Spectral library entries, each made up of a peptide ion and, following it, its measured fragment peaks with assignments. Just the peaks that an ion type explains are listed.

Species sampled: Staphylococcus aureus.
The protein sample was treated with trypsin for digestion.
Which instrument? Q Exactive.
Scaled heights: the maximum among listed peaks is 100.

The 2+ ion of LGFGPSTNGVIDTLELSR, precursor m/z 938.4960
120.0807 = 25% <Imm-F>;
171.1126 = 7% <b2>;
175.1189 = 10% <y1>;
201.1232 = 5% <int LS>;
205.0964 = 7% <int GF>;
229.1182 = 14% <int ID>;
243.1346 = 5% <int LE>;
262.1182 = 8% <int GFG>;
262.1507 = 22% <y2>;
375.2029 = 6% <b4>;
375.2344 = 25% <y3>;
400.1833 = 5% <int PSTN>;
457.2049 = 6% <int PSTNG>;
504.2776 = 21% <y4>;
617.3610 = 10% <y5>;
642.3242 = 9% <b7-H2O>;
660.3369 = 6% <b7>;
718.4094 = 51% <y6>;
771.3976 = 13% <y15-NH3(2+)>;
833.4366 = 66% <y7>;
946.5190 = 100% <y8>;
1045.5885 = 20% <y9>;
1102.6082 = 62% <y10>;
1199.6288 = 18% <y11-NH3>;
1216.6527 = 59% <y11>;
1317.6956 = 29% <y12>;
1404.7360 = 19% <y13>;
1484.7694 = 13% <y14-NH3>;
1501.7820 = 41% <y14>;
1558.8125 = 11% <y15>;
1705.8779 = 8% <y16>
Certainty: 0.99

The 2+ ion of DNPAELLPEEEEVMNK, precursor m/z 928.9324
141.1018 = 3% <int PA-CO>;
169.0966 = 6% <int PA>;
227.1016 = 2% <int PE>;
230.0765 = 11% <b2>;
261.1551 = 6% <y2>;
298.1390 = 30% <int PAE>;
327.1290 = 8% <b3>;
356.1436 = 7% <int PEE>;
370.1716 = 4% <a4>;
375.1685 = 2% <y3-NH3>;
380.1548 = 2% <b4-H2O>;
381.1397 = 6% <b4-NH3>;
392.1956 = 7% <y3>;
398.1664 = 12% <b4>;
411.2229 = 22% <int PAEL>;
485.1875 = 6% <int PEEE>;
491.2638 = 7% <y4>;
509.1984 = 3% <b5-H2O>;
510.1801 = 9% <b5-NH3>;
524.3071 = 7% <int PAELL>;
527.2083 = 24% <b5>;
612.2981 = 2% <a6>;
614.2294 = 9% <int PEEEE>;
620.3013 = 7% <y5>;
622.2790 = 2% <b6-H2O>;
623.2652 = 10% <b6-NH3>;
640.2921 = 32% <b6>;
713.2971 = 12% <int PEEEEV>;
736.3507 = 6% <b7-NH3>;
749.3499 = 4% <y6>;
753.3757 = 9% <b7>;
878.3867 = 3% <y7>;
1007.4324 = 2% <y8>;
1086.4747 = 3% <y9-H2O>;
1087.4656 = 6% <y9-NH3>;
1104.4855 = 100% <y9>;
1217.5728 = 22% <y10>;
1330.6541 = 10% <y11>;
1459.7019 = 7% <y12>
Certainty: 0.99

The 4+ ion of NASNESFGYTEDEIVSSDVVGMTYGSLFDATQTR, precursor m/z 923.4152
120.0806 = 10% <Imm-F>;
158.0918 = 5% <a2>;
201.1225 = 6% <int SL>;
245.0764 = 9% <int ED>;
276.1662 = 7% <y2>;
346.1234 = 7% <int TED>;
389.1663 = 16% <int VSSD>;
404.2250 = 7% <y3>;
475.1668 = 9% <int TEDE>;
505.2726 = 21% <y4>;
516.2039 = 11% <b5>;
576.3080 = 30% <y5>;
603.2297 = 6% <b6>;
691.3359 = 55% <y6>;
733.2808 = 10% <b7-NH3>;
774.3595 = 6% <y14(2+)>;
807.3279 = 12% <b8>;
838.4034 = 100% <y7>;
951.4870 = 21% <y8>;
952.3825 = 8% <b9-H2O>;
970.3898 = 16% <b9>;
1038.5211 = 27% <y9>;
1077.5331 = 7% <y10-H2O>;
1095.5419 = 58% <y10>;
1258.6073 = 31% <y11>;
1315.5056 = 9% <b12>;
1359.6450 = 29% <y12>;
1427.5312 = 11% <b13-NH3>;
1444.5485 = 22% <b13>;
1547.7178 = 17% <y14>;
1557.6316 = 8% <b14>
Certainty: 0.99

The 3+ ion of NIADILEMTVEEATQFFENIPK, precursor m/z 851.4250
200.1389 = 84% <a2>;
226.1546 = 9% <y2-H2O>;
228.1337 = 46% <b2>;
244.1649 = 87% <y2>;
259.0918 = 10% <int EE>;
299.1710 = 13% <b3>;
342.2012 = 9% <int DIL>;
357.2489 = 16% <y3>;
391.1596 = 12% <int FEN>;
413.2384 = 8% <int IADI>;
414.1971 = 43% <b4>;
471.2917 = 18% <y4>;
499.2847 = 11% <a5>;
527.2808 = 30% <b5>;
538.2271 = 11% <int FFEN>;
600.3335 = 25% <y5>;
623.3320 = 8% <b6-NH3>;
640.3624 = 31% <b6>;
741.4106 = 8% <a7>;
747.4019 = 71% <y6>;
752.3790 = 18% <b7-NH3>;
769.4086 = 26% <b7>;
883.4236 = 11% <b8-NH3>;
894.4702 = 100% <y7>;
900.4526 = 24% <b8>;
983.4824 = 25% <b9-H2O>;
1001.4941 = 15% <b9>;
1005.5026 = 26% <y8-NH3>;
1022.5299 = 41% <y8>;
1082.5537 = 14% <b10-H2O>;
1123.5751 = 75% <y9>;
1176.6053 = 10% <y10-H2O>;
1194.6119 = 51% <y10>;
1306.6326 = 11% <y11-NH3>;
1323.6573 = 32% <y11>;
1434.6938 = 11% <y12-H2O>;
1452.6984 = 53% <y12>;
1551.7650 = 10% <y13>;
1652.8070 = 14% <y14>;
1783.8519 = 10% <y15>
Certainty: 0.99